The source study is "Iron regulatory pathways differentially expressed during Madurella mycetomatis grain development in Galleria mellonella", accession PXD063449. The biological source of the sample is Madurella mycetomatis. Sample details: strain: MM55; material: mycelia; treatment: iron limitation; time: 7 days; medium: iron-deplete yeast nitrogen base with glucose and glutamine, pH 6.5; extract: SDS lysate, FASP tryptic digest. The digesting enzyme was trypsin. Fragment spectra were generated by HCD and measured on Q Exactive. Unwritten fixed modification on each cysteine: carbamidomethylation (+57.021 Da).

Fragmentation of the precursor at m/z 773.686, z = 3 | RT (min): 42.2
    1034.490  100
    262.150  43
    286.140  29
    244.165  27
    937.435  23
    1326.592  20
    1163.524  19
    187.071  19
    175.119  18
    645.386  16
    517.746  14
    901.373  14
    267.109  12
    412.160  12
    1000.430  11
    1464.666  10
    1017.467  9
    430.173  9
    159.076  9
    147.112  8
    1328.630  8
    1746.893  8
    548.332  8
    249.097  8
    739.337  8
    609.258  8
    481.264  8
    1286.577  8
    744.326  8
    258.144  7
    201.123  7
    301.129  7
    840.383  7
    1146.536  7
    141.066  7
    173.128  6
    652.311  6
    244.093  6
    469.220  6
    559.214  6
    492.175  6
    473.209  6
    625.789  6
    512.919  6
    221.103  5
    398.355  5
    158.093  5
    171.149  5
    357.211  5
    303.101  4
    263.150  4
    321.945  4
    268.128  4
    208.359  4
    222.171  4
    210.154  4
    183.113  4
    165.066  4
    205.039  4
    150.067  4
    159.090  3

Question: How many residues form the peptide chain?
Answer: Residue count: 21.

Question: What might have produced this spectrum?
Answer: ADVVGEGVEHYEPPTSFQDSR
Conf.: 99%

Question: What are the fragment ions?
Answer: 175.12 is y1, 262.15 is y2, 652.31 is y5, 739.34 is y6, 840.38 is y7, 937.44 is y8, 469.22 is y8²⁺, 1034.49 is y9, 517.75 is y9²⁺, 1163.52 is y10, 1326.59 is y11, 1017.47 is y18²⁺, 187.07 is b2, 286.14 is b3, 158.09 is y1-NH3, 268.13 is b3-H2O, 159.08 is a2, 258.14 is a3, 244.09 is int QD, 249.10 is int EH-H2O, 267.11 is int EH, 301.13 is int HY, 412.16 is int EHY-H2O, 430.17 is int EHY, 559.21 is int EHYE